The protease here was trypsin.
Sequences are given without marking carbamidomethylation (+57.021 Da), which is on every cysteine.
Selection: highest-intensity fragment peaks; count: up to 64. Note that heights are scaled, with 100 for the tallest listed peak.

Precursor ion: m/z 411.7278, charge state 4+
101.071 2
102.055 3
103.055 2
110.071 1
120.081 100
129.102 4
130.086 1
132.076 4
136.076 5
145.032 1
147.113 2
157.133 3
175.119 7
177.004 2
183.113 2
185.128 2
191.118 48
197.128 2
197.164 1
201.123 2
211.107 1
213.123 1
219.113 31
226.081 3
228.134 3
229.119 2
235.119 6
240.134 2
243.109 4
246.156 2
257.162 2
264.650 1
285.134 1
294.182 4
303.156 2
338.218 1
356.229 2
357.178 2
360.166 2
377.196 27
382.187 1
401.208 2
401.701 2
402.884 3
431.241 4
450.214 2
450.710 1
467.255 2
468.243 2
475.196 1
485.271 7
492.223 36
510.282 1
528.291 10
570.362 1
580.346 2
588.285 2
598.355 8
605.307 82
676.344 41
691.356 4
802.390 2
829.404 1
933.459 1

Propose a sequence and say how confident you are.
KQVEILNQYPHFK (99%)

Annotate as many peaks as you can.
101.071 = imm(Q), 102.055 = imm(E), 110.071 = imm(H), 120.081 = b2-18(2+), 129.102 = y1-18, 130.086 = y1-17, 136.076 = imm(Y), 147.113 = y1, 240.134 = b2-17, 257.162 = b2, 264.650 = y4(2+), 294.182 = y2, 338.218 = b3-18, 356.229 = b3, 357.178 = QVE internal, 382.187 = PHF internal, 401.701 = y6-17(2+), 431.241 = y3, 468.243 = b4-17, 485.271 = b4, 510.282 = y4-18, 528.291 = y4, 570.362 = a5, 580.346 = b5-18, 598.355 = b5, 691.356 = y5, 802.390 = y6-17, 933.459 = y7
Apparently also in the isolation window: FALDMAR (2+, m/z 412.21): 175.119 = y1, 219.113 = b2, 246.156 = y2, 377.196 = y3, 492.223 = y4, 605.307 = y5, 676.344 = y6